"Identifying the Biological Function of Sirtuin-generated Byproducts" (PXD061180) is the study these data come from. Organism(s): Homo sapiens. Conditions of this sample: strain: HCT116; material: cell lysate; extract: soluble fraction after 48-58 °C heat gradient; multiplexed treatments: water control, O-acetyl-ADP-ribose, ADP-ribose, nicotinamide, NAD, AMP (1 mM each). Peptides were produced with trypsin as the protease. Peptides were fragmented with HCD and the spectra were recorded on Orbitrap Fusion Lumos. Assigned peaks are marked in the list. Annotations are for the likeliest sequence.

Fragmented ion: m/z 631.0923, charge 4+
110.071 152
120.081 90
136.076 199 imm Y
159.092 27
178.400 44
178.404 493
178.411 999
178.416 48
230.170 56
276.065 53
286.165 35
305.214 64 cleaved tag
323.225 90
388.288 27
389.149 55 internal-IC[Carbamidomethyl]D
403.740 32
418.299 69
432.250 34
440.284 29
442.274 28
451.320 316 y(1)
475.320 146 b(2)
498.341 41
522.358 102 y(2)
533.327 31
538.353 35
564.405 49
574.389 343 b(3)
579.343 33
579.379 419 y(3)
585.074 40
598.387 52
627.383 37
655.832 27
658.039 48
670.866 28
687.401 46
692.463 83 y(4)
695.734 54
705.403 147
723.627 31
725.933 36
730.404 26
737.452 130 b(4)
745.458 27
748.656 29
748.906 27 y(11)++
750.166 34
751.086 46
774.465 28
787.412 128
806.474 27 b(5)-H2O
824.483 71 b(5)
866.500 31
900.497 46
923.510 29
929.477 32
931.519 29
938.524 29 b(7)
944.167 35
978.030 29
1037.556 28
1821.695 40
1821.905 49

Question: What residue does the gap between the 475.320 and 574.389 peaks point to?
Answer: The observed gap, 99.069, agrees with the residue mass of valine (V), 99.068.

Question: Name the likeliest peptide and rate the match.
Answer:
1. [TMTpro]-GIVYSGGSSDTIC[Carbamidomethyl]DLLGAK[TMTpro] - 98%

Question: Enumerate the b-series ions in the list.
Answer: b2, b3, b4, b5 and b7.

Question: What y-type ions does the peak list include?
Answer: y1, y2, y3, y4 and y11.

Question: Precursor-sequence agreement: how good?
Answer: The calculated value is m/z 631.0920, and the resulting error is +0.4 ppm.